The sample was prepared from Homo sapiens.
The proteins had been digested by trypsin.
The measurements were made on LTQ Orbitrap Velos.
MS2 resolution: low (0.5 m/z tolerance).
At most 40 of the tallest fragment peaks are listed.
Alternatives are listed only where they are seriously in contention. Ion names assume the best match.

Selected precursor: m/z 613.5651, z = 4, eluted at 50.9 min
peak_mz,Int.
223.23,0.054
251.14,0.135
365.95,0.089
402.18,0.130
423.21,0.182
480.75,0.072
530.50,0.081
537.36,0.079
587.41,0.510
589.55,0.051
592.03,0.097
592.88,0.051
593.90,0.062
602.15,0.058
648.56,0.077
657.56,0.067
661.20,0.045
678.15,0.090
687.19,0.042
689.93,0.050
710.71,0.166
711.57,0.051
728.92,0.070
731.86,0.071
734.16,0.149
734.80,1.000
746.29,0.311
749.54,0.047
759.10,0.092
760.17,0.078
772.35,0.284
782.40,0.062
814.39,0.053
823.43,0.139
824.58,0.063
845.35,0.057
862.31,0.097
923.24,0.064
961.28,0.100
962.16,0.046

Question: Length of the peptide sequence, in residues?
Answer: Residues: 21.

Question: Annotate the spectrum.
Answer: 402.18 = y3 +VQR | 530.50 = y4 +K | 365.95 = y6 2+ +AE | 845.35 = y7 +D | 423.21 = y7 2+ | 480.75 = y8 2+ +D | 537.36 = y9 2+ +L | 759.10 = y12 2+ +WQE | 823.43 = y13 2+ +E | 592.03 = y14 3+ +K | 923.24 = y15 2+ +A | 710.71 = y18 3+ +GEV | 734.80 = y19 3+ +A | 772.35 = y20 3+ +L | 251.14 = b2 +HL | 689.93 = b12 2+ | 746.29 = b13 2+ +L | 961.28 = b17 2+ | 814.39 = y13-H2O 2+ | 223.23 = a2 | 678.15 = b7 or b18-H2O 3+

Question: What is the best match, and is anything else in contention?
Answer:
#1 HLAGEVAKEWQELDDAEKVQR: very high, 99%

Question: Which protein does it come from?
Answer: 26S proteasome non-ATPase regulatory subunit 2 (PSMD2, Q13200), residues 161 to 181.

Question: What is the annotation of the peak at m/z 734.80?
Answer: m/z 734.80 is due to y19 3+, that is, the last 19 residues (AGEVAKEWQELDDAEKVQR), charge 3+.